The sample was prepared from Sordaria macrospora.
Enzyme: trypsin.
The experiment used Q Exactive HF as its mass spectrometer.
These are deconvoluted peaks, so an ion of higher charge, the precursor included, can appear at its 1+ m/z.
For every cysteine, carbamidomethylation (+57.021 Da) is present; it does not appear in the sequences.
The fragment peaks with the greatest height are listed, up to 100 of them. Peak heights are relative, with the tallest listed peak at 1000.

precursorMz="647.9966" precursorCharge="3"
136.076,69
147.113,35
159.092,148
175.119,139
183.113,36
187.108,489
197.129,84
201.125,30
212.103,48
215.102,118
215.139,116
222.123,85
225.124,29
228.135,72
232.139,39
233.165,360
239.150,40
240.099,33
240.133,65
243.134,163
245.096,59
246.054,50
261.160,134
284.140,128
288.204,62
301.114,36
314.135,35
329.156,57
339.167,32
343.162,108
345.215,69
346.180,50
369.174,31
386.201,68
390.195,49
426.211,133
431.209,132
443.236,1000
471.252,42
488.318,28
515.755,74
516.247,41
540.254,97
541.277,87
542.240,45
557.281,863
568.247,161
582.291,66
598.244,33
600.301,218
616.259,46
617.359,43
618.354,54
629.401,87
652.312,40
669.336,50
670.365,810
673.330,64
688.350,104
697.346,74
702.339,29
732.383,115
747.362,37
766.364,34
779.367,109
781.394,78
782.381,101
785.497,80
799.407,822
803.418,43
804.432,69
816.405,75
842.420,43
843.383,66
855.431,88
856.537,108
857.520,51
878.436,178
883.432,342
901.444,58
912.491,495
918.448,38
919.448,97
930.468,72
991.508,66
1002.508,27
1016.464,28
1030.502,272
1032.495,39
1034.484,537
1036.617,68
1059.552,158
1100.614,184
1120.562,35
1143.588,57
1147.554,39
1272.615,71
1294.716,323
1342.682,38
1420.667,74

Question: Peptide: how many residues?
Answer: 16 amino acid residues.

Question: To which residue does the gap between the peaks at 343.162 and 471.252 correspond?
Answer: gap=128.090; residue=lysine (K); residue mass=128.095

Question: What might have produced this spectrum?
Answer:
#1 DVQKEPWFLEINPNGR [99%]

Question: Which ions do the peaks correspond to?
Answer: 159.092 [imm W]; 175.119 [y1]; 187.108 [a2]; 212.103 [int. NP]; 215.102 [b2]; 215.139 [int. LE-CO]; 222.123 [y4^2+]; 225.124 [int. LE-H2O]; 228.135 [int. VQ]; 232.139 [y2]; 233.165 [int. FL-CO]; 243.134 [int. LE]; 261.160 [int. FL]; 284.140 [int. PW]; 329.156 [y3-NH3]; 343.162 [b3]; 346.180 [y3]; 386.201 [int. QKE]; 426.211 [y4-NH3]; 431.209 [int. PWF]; 443.236 [y4]; 471.252 [b4]; 515.755 [b8^2+]; 540.254 [y5-NH3]; 541.277 [int. KEPW]; 557.281 [y5]; 582.291 [b5-H2O]; 600.301 [b5]; 670.365 [y6]; 673.330 [int. PWFLE]; 697.346 [b6]; 781.394 [y7-H2O]; 782.381 [y7-NH3]; 799.407 [y7]; 855.431 [y14-H2O^2+]; 883.432 [b7]; 912.491 [y8]; 1002.508 [a8]; 1030.502 [b8]; 1059.552 [y9]; 1143.588 [b9]; 1272.615 [b10]; 1342.682 [y11]

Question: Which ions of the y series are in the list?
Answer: y1, y2, y3, y4, y5, y6, y7, y8, y9 and y11.

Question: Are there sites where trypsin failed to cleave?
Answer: Number missed: 1, directly after K4.

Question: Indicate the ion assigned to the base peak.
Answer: The annotation at m/z 443.236 is y4, which stands for the last 4 residues (PNGR), charge 1+.